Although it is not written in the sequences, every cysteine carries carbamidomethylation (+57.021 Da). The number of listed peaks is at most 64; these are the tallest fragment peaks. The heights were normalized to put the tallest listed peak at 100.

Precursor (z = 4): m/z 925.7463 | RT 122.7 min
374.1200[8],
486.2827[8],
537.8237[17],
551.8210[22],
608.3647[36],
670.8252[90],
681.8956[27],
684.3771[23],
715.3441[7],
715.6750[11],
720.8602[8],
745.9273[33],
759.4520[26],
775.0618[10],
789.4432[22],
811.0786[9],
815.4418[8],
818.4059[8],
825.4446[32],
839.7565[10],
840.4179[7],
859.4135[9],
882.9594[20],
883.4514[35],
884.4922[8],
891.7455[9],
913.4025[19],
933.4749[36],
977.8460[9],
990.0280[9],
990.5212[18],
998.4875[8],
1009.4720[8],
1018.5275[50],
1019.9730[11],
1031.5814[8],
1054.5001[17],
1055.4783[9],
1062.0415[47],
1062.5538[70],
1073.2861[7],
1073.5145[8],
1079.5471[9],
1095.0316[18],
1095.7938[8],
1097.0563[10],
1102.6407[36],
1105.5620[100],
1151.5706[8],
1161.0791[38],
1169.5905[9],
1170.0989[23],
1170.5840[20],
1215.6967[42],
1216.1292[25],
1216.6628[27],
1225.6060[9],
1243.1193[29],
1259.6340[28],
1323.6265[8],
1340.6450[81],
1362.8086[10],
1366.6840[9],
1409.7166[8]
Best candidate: AIKGPHLANSILFQSSGLTN[+0.9840]GIIEEKDIHEELPK
Estimated confidence: 0.90
Mods: deamidation on N20; Formula: C165H267N43O53; Calculated monoisotopic mass: 3698.9519 Da; Error: +1.1 ppm; Share of listed intensity explained: 50%; Bonds covered: 12 of 33; Species: Homo sapiens
Peak identities: 1105.56 is y20^2, 1018.53 is y18^2, 1062.04 is y19^2, 1215.70 is b12, 1161.08 is y21-NH3^2, 608.36 is b12^2, 933.47 is y16^2, 1102.64 is b11, 745.93 is b14^2, 825.44 is y14^2, 1243.12 is y22^2, 681.90 is b13^2, 1170.10 is y21^2 M+1, 684.38 is b20^3, 789.44 is b15^2, 551.82 is b11^2, 882.96 is y15^2, 990.52 is y17^2 M+1, 1362.81 is b13, 1097.06 is y20-NH3^2, 1169.59 is y21^2, 990.03 is y17^2, 1366.68 is y11, 1409.72 is b27-NH3^2, 486.28 is y4

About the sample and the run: The sample comes from Homo sapiens. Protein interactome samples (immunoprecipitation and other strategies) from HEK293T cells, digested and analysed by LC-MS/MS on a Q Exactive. Sample details: strain: HEK293T; material: cells. The digesting enzyme was trypsin. Frag. method: HCD.